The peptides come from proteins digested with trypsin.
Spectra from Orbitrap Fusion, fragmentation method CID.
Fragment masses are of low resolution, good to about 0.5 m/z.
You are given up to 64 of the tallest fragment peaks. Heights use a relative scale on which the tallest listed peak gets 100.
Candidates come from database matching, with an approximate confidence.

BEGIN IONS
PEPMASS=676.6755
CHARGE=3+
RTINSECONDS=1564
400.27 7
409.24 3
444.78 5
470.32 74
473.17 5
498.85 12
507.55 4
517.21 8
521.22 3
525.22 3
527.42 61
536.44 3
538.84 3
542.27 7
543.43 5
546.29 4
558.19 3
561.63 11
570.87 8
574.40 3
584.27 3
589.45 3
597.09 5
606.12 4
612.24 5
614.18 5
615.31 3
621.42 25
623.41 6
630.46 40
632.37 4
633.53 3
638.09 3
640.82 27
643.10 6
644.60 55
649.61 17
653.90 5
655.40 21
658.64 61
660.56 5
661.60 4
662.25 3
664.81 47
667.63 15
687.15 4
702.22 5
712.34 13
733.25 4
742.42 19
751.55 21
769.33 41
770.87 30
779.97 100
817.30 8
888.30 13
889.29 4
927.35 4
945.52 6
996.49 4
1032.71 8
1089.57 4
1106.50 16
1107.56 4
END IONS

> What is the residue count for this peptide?
Its length is 18 residues.

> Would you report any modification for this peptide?
Yes, a TMT 6/10/11-plex tag on the N-terminus and acetylation on K10.

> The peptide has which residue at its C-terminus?
The residue is arginine (R).

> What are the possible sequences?
(tmt)-TWGQDAGSGK(ac)GGQGPPTR, probability 99%

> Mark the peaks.
y(4) or y(9)(2+) at 470.32; y(10)(2+) at 498.85; b(2) at 517.21; y(5) at 527.42; y(11)(2+) at 542.27; a(3) at 546.29; y(12)(2+) at 570.87; b(3) at 574.40; b(10)-H2O(2+) at 621.42; b(10)(2+) at 630.46; y(6) at 655.40; b(11)(2+) at 658.64; b(4) at 702.22; y(7) at 712.34; b(13)-H2O(2+) at 742.42; b(13)(2+) at 751.55; y(8) at 769.33; b(14)-H2O(2+) at 770.87; b(14)(2+) at 779.97; b(5) at 817.30; b(6) at 888.30; b(6) 13C at 889.29; b(7) at 945.52; y(10) at 996.49; b(9) at 1089.57

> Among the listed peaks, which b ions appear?
b2, b3, b4, b5, b6, b7, b9, b10, b11, b13 and b14.

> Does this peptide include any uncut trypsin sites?
The peptide contains none.

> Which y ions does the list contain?
y5, y6, y7, y8, y10, y11 and y12.